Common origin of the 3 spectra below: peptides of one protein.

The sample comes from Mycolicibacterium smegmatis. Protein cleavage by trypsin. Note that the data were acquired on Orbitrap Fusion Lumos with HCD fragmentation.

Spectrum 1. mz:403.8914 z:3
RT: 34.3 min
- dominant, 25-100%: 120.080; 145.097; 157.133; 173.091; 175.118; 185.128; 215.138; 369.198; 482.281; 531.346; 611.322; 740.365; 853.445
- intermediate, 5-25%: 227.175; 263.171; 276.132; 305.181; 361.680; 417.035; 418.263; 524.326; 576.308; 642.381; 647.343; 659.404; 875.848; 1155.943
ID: TAALLEELGHR
Certainty: 0.99
Peak labels:
a2+: 145.097
internal AL-CO: 157.133
b2+: 173.091
y1+: 175.118
internal AL: 185.128
internal LL: 227.175
y6-H2O++: 361.680
y3+: 369.198
y4+: 482.281
y5+: 611.322
y6+: 740.365
y7+: 853.445

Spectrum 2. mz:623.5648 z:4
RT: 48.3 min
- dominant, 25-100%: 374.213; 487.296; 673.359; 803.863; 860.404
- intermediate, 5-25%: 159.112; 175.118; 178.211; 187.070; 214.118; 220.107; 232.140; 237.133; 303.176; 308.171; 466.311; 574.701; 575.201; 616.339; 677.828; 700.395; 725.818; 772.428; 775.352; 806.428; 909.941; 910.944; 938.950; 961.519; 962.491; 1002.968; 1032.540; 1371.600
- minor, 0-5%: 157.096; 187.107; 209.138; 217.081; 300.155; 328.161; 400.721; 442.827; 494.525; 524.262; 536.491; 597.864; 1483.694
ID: VHAFSNDALGDHDAVGLVGELAAGR
Certainty: 0.99
Peak labels:
internal VG: 157.096
y1+: 175.118
internal DA: 187.070
a2+: 209.138
y2+: 232.140
b2+: 237.133
internal DAL: 300.155
y3+: 303.176
b3+: 308.171
y4+: 374.213
y5+: 487.296
b5-H2O+: 524.262
y6+: 616.339
y7+: 673.359
b14++: 725.818
y8+: 772.428
b15++: 775.352
b16++: 803.863
b17++: 860.404
b18++: 909.941
b20++: 1002.968

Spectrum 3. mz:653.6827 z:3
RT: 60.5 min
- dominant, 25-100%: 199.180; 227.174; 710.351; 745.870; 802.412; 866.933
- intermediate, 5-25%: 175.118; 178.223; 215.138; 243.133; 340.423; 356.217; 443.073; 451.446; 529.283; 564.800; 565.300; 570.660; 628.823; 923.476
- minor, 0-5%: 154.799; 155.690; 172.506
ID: LLELAYELEEARPWAR
Certainty: 0.99
Peak labels:
y1+: 175.118
a2+: 199.180
internal LE-CO: 215.138
b2+: 227.174
internal LE: 243.133
b3+: 356.217
y4+: 529.283
y10++: 628.823
y11++: 710.351
y12++: 745.870
y13++: 802.412
y14++: 866.933
y15++: 923.476

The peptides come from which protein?
amidase (amiC, I7FBP3).

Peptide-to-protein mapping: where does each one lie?
VHAFSNDALGDHDAVGLVGELAAGR (2-26), TAALLEELGHR (279-289), LLELAYELEEARPWAR (448-463).

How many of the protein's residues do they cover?
The peptides cover 52 of the 486 residues, i.e. 11%.